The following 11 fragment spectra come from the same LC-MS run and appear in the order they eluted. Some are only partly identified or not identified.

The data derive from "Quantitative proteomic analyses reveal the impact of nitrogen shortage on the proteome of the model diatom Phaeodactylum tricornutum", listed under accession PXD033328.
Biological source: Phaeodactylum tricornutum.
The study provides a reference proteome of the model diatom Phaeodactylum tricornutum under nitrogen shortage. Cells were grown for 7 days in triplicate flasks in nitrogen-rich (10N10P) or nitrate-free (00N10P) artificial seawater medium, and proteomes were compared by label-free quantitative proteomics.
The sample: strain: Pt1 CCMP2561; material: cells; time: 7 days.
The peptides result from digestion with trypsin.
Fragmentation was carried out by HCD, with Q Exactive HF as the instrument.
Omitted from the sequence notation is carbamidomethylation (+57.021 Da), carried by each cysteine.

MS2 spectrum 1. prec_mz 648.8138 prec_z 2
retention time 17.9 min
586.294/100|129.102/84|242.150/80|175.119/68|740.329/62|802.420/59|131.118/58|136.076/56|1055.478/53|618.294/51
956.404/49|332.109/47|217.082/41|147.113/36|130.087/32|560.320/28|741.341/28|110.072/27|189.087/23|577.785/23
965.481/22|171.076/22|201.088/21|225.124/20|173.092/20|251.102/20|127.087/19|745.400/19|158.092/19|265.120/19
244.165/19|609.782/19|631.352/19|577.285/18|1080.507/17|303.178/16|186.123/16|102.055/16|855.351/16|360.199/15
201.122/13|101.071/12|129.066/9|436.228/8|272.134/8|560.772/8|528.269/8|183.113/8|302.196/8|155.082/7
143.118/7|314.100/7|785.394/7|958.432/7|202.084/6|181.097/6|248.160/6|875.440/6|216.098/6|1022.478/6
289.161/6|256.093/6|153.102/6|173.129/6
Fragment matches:
101.071  immonium Q
136.076  immonium Y
158.092  y1-NH3
175.119  y1
202.084  internal GGS
225.124  b2-NH3
242.150  b2
740.329  y7
741.341  b8-NH3
855.351  y8
956.404  y9
1055.478  y10
ID: LQVTDGGSYNSR (fairly confident, 90%)
Organism: Phaeodactylum tricornutum
Neutral mass: 1295.613 Da
Stretches of unproven order: L1-Q2, G6-S11

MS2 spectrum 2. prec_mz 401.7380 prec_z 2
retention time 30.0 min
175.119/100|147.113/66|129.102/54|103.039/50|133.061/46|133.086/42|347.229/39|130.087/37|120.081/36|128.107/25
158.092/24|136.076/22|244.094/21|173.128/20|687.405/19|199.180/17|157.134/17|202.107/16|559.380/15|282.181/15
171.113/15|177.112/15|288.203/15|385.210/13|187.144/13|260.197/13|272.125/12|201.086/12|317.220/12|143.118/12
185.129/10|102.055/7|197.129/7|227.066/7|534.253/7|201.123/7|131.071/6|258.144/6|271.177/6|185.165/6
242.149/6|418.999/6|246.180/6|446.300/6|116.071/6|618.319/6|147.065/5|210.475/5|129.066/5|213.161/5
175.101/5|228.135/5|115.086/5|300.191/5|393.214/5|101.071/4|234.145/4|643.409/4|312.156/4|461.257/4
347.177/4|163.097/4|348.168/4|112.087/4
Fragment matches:
101.071  immonium Q
129.102  y1-H2O
130.087  y1-NH3
147.113  y1
227.066  b2-NH3
244.094  b2
260.197  y2
282.181  internal LVS-H2O
300.191  internal LVS
347.229  y3
446.300  y4
559.380  y5
ID: DQLVSLK (fairly confident, 90%)
Organism: Phaeodactylum tricornutum
Neutral mass: 801.461 Da
Stretches of unproven order: D1-Q2

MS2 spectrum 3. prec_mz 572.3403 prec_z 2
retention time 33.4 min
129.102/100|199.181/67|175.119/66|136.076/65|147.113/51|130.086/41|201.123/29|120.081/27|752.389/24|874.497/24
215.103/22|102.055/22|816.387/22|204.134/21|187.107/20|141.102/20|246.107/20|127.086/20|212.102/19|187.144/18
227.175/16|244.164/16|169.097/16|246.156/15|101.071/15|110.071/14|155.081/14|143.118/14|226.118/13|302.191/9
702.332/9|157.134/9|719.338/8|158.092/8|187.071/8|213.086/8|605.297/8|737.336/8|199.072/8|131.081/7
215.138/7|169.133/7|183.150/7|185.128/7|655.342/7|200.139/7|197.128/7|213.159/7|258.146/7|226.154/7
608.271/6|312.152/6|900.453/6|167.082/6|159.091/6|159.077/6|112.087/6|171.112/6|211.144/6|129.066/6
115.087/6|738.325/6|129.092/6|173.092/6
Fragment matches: none made
ID: no confident match
Neutral mass: 1142.666 Da

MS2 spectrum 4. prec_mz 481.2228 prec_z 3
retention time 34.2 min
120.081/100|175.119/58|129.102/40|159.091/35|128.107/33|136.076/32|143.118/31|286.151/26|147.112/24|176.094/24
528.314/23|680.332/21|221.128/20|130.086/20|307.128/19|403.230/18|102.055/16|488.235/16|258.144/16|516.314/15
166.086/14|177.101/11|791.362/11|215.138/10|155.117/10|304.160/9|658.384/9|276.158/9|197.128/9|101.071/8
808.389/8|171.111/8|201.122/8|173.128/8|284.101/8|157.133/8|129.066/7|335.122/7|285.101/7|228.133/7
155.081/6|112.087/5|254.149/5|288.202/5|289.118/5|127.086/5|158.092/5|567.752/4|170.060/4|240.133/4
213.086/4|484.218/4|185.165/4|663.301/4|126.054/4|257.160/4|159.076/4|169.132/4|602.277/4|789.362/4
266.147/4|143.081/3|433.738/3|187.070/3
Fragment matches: none made
ID: unidentified
Neutral mass: 1440.647 Da

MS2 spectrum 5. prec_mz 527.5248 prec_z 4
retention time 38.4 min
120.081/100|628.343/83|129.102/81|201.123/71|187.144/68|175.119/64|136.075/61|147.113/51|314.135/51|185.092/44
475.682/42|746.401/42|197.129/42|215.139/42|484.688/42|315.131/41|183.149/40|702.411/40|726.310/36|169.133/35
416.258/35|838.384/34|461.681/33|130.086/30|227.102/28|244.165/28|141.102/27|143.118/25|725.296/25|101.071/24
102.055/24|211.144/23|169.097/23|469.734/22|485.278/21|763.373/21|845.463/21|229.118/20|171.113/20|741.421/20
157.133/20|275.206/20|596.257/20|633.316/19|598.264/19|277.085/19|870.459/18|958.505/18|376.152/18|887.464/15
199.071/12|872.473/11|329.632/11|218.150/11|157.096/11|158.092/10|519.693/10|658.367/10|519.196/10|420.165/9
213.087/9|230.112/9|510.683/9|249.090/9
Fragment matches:
101.071  immonium Q
102.055  immonium E
120.081  immonium F
129.102  y1-H2O
130.086  y1-NH3
147.113  y1
213.087  b2-CH4SO
249.090  a2
275.206  y2
277.085  b2
376.152  b3
598.264  b10++
702.411  y6
ID: M(+15.99)EVATKEEFNPIAQDIKK (fairly confident, 85%)
Organism: Phaeodactylum tricornutum
Neutral mass: 2106.070 Da
Stretches of unproven order: M1-E2, A4-N10, P11-I12, A13-I16

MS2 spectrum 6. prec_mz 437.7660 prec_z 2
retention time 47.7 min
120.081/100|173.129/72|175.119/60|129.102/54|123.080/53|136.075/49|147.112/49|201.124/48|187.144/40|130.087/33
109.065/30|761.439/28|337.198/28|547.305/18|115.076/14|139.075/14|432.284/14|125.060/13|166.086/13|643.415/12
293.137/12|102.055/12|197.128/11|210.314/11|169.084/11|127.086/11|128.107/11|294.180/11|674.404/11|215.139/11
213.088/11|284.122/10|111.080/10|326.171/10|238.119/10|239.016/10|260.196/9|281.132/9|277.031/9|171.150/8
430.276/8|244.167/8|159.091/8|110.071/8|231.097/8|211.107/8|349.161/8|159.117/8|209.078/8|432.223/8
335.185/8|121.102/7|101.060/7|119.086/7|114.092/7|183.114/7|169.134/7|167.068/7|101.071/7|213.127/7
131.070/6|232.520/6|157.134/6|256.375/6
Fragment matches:
102.055  immonium E
129.102  y1-H2O
130.087  y1-NH3
147.112  y1
173.129  a2
183.114  b2-H2O
201.124  b2
260.196  y2
432.284  y4
674.404  y6
761.439  y7
ID: LSLETALK (leaning, 75%)
Neutral mass: 873.517 Da

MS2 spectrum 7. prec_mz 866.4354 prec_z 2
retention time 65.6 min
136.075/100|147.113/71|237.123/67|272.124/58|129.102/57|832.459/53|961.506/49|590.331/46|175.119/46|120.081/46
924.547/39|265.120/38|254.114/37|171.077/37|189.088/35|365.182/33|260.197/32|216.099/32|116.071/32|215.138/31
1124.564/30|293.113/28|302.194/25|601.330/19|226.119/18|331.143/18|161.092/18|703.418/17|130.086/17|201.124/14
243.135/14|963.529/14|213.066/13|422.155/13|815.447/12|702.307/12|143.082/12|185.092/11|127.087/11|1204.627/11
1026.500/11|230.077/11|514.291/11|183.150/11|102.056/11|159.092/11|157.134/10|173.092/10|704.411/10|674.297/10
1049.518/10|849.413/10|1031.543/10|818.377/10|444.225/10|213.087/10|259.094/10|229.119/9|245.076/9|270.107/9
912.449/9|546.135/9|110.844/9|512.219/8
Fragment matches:
102.056  immonium E
175.119  y1
215.138  a2
243.135  b2
514.291  y4
601.330  y5
815.447  y7
1031.543  y9
ID: IEEDLTDTTLSPLER (leaning, 65%)
Neutral mass: 1730.856 Da

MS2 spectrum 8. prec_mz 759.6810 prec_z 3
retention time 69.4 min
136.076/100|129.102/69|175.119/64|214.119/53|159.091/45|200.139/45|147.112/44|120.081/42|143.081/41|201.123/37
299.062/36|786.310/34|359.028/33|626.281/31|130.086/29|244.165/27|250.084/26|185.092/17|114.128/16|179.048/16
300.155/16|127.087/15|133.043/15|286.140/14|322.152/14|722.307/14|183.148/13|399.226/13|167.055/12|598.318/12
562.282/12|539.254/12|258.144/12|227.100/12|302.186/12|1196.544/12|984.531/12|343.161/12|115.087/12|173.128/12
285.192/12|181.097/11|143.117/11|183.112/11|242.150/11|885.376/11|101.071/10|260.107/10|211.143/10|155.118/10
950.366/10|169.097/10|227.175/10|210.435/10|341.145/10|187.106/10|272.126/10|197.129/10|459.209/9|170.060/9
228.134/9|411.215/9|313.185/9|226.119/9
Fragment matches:
115.087  a2
129.102  y1-H2O
130.086  y1-NH3
133.043  immonium C(cam)
136.076  immonium Y
143.081  b2
147.112  y1
159.091  y3-H2O++
214.119  b3
228.134  internal AVG
242.150  internal AAV
272.126  internal VGD
285.192  a4
286.140  internal GDI
313.185  b4
343.161  internal AVGD
399.226  internal GDIL
539.254  y5
562.282  y6-CH4SO
598.318  b7
626.281  y6
786.310  y7
885.376  y8-CH4SO
ID: AAAVGDILVMDGSGAYCSGM(+15.99)STK (fairly confident, 90%)
Organism: Phaeodactylum tricornutum
Neutral mass: 2276.021 Da
Stretches of unproven order: G5-I7, L8-Y16, G19-T22

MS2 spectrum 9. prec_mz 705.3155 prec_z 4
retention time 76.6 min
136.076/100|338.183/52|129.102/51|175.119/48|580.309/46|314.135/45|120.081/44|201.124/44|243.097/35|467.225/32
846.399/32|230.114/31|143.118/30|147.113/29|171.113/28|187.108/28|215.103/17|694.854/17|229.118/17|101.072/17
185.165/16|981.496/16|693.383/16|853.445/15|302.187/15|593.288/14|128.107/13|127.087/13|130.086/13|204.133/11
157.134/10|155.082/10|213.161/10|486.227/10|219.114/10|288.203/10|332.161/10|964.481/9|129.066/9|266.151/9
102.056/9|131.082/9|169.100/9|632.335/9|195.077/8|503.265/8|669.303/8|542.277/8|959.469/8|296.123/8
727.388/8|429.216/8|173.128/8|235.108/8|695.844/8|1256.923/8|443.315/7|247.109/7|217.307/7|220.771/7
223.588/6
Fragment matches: none made
ID: unidentified
Neutral mass: 2817.233 Da

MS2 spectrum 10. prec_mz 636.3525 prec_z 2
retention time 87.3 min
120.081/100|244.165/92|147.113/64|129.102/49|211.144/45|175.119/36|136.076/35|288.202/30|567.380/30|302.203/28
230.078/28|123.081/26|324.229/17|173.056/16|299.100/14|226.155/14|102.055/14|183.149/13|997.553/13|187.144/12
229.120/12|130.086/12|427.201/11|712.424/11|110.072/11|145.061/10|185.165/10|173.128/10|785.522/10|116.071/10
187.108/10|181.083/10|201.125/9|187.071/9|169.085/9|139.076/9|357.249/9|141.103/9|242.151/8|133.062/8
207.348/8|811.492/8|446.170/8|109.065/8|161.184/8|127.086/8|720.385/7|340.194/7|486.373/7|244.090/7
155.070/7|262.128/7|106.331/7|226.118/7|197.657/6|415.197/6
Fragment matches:
120.081  immonium F
129.102  y1-H2O
130.086  y1-NH3
145.061  a2
147.113  y1
173.056  b2
226.155  y2-H2O
230.078  b3
244.165  y2
299.100  b4-H2O
324.229  internal LPI
357.249  y3
446.170  b5-H2O
567.380  y5
ID: DGGSFQLPILPK (fairly confident, 90%)
Organism: Phaeodactylum tricornutum
Neutral mass: 1270.690 Da
Stretches of unproven order: D1-G2, S4-L7, P8-I9

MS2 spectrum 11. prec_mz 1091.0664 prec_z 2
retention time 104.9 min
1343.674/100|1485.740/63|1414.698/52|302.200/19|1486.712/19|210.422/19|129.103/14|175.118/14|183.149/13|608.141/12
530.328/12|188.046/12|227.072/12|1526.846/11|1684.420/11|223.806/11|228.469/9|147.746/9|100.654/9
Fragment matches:
175.118  y1
530.328  y4
1343.674  y11
1414.698  y12
1485.740  y13
ID: EVGPLSLAAPTDEEIELIER (fairly confident, 90%)
Organism: Phaeodactylum tricornutum
Neutral mass: 2180.118 Da
Stretches of unproven order: E1-L7, P10-E16, L17-E19